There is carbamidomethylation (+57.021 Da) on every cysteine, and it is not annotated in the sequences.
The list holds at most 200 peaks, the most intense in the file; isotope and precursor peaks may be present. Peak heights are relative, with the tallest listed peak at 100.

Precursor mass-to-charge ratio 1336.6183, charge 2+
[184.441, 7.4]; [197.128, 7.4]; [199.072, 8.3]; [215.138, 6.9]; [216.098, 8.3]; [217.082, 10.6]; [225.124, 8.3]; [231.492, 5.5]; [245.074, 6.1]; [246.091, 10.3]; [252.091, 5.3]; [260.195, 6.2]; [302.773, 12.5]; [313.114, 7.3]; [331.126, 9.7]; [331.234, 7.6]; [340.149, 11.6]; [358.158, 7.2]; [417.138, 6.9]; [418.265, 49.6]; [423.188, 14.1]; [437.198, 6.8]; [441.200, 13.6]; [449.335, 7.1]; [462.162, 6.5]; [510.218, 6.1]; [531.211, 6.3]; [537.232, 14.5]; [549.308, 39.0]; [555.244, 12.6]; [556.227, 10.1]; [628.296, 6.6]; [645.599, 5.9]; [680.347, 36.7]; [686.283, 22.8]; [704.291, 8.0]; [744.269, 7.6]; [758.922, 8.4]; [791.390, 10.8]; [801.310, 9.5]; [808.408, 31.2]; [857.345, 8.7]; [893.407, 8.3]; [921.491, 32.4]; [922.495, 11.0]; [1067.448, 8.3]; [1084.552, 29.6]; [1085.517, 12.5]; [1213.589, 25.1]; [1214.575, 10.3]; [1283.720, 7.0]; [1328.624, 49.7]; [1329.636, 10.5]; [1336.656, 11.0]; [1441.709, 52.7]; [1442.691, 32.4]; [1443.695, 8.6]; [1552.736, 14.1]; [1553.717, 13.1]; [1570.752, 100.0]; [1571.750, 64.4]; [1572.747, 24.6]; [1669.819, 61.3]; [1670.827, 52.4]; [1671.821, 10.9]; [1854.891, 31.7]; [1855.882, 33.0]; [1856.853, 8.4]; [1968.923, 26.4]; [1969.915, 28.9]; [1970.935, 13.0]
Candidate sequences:
#1 EIDTNMNGQVELDEYLQMMSAIK, 0.99
Modified residues: none; Molecular formula: C112H182N28O41S3; Calculated mass: 2671.2179 Da; Precursor mass error: +1.5 ppm; Explained intensity: 79%; Cleavages seen: 16 of 22; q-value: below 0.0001; Taxon: Drosophila melanogaster
Assigned peaks: 199.072 (int(DT-H2O)), 215.138 (a2), 216.098 (int(TN)), 217.082 (int(DT)), 225.124 (b2-H2O), 246.091 (int(NM)), 260.195 (y2), 313.114 (int(DTN-H2O)), 331.126 (int(DTN)), 331.234 (y3), 340.149 (b3-H2O), 358.158 (b3), 418.265 (y4), 441.200 (b4-H2O), 462.162 (int(DTNM)), 549.308 (y5), 555.244 (b5-H2O), 556.227 (b5-NH3), 680.347 (y6), 686.283 (b6-H2O), 704.291 (b6), 801.310 (b7-NH3), 808.408 (y7), 857.345 (b8-H2O), 921.491 (y8), 922.495 (y8 13C), 1084.552 (y9), 1213.589 (y10), 1328.624 (y11), 1329.636 (y11 13C), 1441.709 (y12), 1552.736 (y13-H2O), 1553.717 (y13-NH3), 1570.752 (y13), 1571.750 (y13 13C), 1572.747 (y13 13C2), 1669.819 (y14), 1670.827 (y14 13C), 1671.821 (y14 13C2), 1854.891 (y16), 1855.882 (y16 13C), 1968.923 (y17), 1969.915 (y17 13C)

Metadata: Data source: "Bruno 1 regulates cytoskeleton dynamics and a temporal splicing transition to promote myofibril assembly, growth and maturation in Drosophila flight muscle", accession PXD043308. The sample derives from Drosophila melanogaster. Proteins were digested with trypsin. Fragmentation: HCD; instrument: Q Exactive HF.